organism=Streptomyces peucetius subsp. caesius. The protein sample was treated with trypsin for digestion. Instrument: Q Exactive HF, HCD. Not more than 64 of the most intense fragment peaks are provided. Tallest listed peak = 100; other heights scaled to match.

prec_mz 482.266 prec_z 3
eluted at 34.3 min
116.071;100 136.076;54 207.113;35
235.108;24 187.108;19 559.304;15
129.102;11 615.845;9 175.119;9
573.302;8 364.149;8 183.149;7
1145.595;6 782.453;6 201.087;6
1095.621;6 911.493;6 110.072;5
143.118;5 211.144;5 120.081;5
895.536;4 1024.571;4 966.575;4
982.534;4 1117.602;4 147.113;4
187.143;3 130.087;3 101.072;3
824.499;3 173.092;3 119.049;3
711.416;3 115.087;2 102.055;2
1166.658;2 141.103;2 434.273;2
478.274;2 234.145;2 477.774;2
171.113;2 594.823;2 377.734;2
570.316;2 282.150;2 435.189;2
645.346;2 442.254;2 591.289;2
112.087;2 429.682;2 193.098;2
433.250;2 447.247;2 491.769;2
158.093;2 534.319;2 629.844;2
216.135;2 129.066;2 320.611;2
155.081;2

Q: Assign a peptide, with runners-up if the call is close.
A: YAEAKDRTPLIAP
Confidence in the match: very high, 99%
Alternatives: none found

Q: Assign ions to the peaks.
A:
116.071: y1+
136.076: imm Y
207.113: a2+
235.108: b2+
187.108: y2+
573.302: b10++
364.149: b3+
183.149: int. PL-CO
1145.595: b10+
201.087: int. AE
211.144: int. PL
1117.602: a10+
173.092: int. AE-CO
102.055: imm E
435.189: b4+
112.087: imm R-NH3
629.844: b11++

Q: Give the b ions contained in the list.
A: b2, b3, b4, b10 and b11.

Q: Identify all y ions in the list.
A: y1 and y2.

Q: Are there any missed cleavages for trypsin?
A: Missed cleavages: 2; C-terminal to K5 and R7.